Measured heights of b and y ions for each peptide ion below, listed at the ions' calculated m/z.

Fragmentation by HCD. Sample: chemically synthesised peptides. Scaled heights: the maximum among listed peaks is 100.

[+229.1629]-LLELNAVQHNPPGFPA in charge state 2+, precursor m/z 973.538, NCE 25
585.303 ... 100 <y6>
1361.774 ... 28 <b10>
681.391 ... 17 <b10++>
880.488 ... 14 <b14++>
1247.731 ... 9 <b9>
699.346 ... 8 <y7>
982.613 ... 8 <b7>
1110.672 ... 8 <b8>
488.250 ... 6 <y5>
729.917 ... 6 <b11++>
187.108 ... 5 <y2>
343.254 ... 5 <b1>
883.545 ... 5 <b6>
836.405 ... 4 <y8>
456.338 ... 3 <b2>
698.465 ... 3 <b4>
806.954 ... 3 <b13++>
812.508 ... 3 <b5>
624.369 ... 2 <b9++>
964.464 ... 2 <y9>

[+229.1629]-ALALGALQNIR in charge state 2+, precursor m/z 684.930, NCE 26
771.447 ... 100 <y7>
598.413 ... 91 <b4>
955.568 ... 91 <y9>
1068.652 ... 82 <y10>
301.207 ... 73 <b1>
414.291 ... 73 <b2>
485.328 ... 73 <b3>
884.531 ... 73 <y8>
726.471 ... 55 <b6>
175.119 ... 45 <y1>
839.555 ... 36 <b7>
655.434 ... 27 <b5>
967.614 ... 27 <b8>
1081.657 ... 27 <b9>
1194.741 ... 27 <b10>
714.426 ... 18 <y6>
288.203 ... 9 <y2>
402.246 ... 9 <y3>
530.305 ... 9 <y4>
643.389 ... 9 <y5>

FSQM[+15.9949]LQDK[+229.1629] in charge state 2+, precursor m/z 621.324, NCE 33
619.361 ... 100 <y3>
491.303 ... 71 <y2>
732.445 ... 59 <y4>
376.276 ... 55 <y1>
879.481 ... 23 <y5>
510.202 ... 21 <b4>
363.166 ... 11 <b3>
504.273 ... 10 <y6++>
440.244 ... 6 <y5++>
235.108 ... 5 <b2>
547.789 ... 5 <y7++>
623.286 ... 5 <b5>
366.726 ... 4 <y4++>

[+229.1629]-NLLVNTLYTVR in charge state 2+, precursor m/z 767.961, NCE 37
344.213 ... 100 <b1>
570.381 ... 87 <b3>
457.297 ... 79 <b2>
175.119 ... 77 <y1>
669.450 ... 61 <b4>
884.540 ... 52 <b6>
1078.625 ... 51 <y9>
965.541 ... 49 <y8>
866.473 ... 42 <y7>
783.493 ... 41 <b5>
1191.710 ... 35 <y10>
997.624 ... 29 <b7>
274.187 ... 13 <y2>
752.430 ... 13 <y6>
538.298 ... 12 <y4>
651.382 ... 11 <y5>
375.235 ... 10 <y3>
1160.688 ... 10 <b8>
1261.735 ... 10 <b9>

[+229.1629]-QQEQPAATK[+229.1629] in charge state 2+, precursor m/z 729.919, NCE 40
716.450 ... 100 <y5>
743.389 ... 72 <b4>
615.330 ... 60 <b3>
358.229 ... 51 <b1>
376.276 ... 40 <y1>
486.287 ... 27 <b2>
548.361 ... 25 <y3>
477.323 ... 20 <y2>
844.509 ... 20 <y6>
982.516 ... 14 <b7>
911.478 ... 13 <b6>
973.552 ... 13 <y7>
1101.610 ... 13 <y8>
619.398 ... 7 <y4>

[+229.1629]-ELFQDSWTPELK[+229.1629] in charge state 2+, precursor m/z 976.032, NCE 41
359.213 ... 100 <b1>
715.455 ... 60 <y4>
472.297 ... 57 <b2>
376.276 ... 45 <y1>
862.451 ... 42 <b5>
489.360 ... 33 <y2>
619.365 ... 28 <b3>
949.483 ... 17 <b6>
747.424 ... 13 <b4>
816.503 ... 12 <y5>
618.402 ... 6 <y3>
1135.562 ... 4 <b7>
1236.610 ... 3 <b8>
1002.582 ... 2 <y6>
1204.641 ... 1 <y8>

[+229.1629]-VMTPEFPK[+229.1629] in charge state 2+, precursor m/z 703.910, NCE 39
473.328 ... 100 <y2>
329.239 ... 63 <b1>
460.279 ... 52 <b2>
561.327 ... 38 <b3>
846.492 ... 33 <y5>
620.397 ... 22 <y3>
376.276 ... 17 <y1>
787.422 ... 17 <b5>
934.491 ... 8 <b6>
1078.580 ... 7 <y7>
947.540 ... 6 <y6>
749.440 ... 3 <y4>